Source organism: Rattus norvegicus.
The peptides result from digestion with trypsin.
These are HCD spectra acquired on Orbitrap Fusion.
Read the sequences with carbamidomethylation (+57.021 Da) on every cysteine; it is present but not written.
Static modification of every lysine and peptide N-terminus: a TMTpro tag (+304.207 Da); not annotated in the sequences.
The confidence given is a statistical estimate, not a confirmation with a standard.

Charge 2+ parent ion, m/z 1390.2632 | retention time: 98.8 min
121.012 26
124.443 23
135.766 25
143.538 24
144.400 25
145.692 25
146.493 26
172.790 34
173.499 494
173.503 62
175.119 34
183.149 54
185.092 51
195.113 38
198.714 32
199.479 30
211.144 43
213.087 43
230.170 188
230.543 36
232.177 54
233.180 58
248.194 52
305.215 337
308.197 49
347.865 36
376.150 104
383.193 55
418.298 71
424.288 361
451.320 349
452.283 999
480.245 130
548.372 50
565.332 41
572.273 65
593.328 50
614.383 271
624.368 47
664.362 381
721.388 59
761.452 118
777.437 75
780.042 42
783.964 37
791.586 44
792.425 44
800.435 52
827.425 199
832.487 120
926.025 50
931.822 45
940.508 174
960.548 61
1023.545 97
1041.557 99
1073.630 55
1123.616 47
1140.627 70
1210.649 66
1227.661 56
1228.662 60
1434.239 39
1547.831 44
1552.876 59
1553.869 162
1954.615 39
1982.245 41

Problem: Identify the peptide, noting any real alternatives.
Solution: FPDYLTVSPPIGDLQAFYK 0.99

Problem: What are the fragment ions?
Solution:
- 183.15: int. PI-CO
- 185.09: int. SP
- 195.11: int. PP
- 211.14: int. PI
- 213.09: int. PD
- 305.22: intact tag
- 308.20: int. PPI
- 376.15: int. PDY
- 383.19: int. PIGD
- 424.29: a1
- 451.32: y1
- 452.28: b1
- 480.25: int. PPIGD
- 593.33: int. PPIGDL
- 614.38: y2
- 664.36: b3
- 761.45: y3
- 827.43: b4
- 832.49: y4
- 940.51: b5
- 960.55: y5
- 1023.55: b6-H2O
- 1041.56: b6
- 1073.63: y6
- 1140.63: b7
- 1227.66: b8
- 1228.66: y8-NH3
- 1552.88: y11